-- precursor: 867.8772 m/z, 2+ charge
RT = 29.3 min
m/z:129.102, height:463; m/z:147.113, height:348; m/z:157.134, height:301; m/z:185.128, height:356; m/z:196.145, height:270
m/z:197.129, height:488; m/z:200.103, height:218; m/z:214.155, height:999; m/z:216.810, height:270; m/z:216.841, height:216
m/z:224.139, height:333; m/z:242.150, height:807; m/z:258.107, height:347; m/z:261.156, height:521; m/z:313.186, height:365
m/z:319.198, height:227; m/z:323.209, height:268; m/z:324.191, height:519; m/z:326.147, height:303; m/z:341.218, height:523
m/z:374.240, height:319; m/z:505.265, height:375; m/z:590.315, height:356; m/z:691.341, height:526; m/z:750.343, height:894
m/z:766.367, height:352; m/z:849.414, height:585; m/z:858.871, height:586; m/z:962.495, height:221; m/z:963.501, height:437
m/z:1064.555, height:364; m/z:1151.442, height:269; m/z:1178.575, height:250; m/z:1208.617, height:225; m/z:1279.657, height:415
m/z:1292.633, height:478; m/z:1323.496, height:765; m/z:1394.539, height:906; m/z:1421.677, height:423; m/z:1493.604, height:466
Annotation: y1 +K = 147.113, y3 +TA = 319.198, y5 +GE = 505.265, y6 +W = 691.341, y10 = 1151.442, y12 +GD = 1323.496, y13 +A = 1394.539, y14 +V = 1493.604, b2 +QL = 242.150, b3 +V = 341.218, y1-H2O = 129.102, b2-H2O = 224.139, b3-H2O = 323.209, b3-NH3 = 324.191, a2 = 214.155, prec-H2O²⁺ = 858.871
Ranking:
1. QLVAGDDDDDWGETAK	high, 99%
Chemical formula: C72H107N19O31
Monoisotopic mass: 1733.7380 Da
Error: +1.0 ppm
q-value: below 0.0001
From protein: Uncharacterized protein (QR46_0336, A0A132NZW3)
Position in protein: 1519-1534
Observed mass: 1733.740 Da

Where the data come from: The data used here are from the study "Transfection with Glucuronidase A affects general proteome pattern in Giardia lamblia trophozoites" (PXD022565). Sample: Giardia duodenalis assemblage B. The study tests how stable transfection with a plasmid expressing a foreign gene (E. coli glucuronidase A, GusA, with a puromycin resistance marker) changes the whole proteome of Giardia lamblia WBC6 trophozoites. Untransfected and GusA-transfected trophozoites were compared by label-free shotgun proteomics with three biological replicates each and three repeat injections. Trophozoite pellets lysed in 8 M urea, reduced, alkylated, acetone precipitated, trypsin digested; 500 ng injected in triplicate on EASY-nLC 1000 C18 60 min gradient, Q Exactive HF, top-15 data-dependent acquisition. Recorded for this sample: strain: WBC6; material: trophozoites; genotype: wild type (untransfected); medium: modified TYI-S-33. The protease here was trypsin. These are HCD spectra acquired on Q Exactive HF.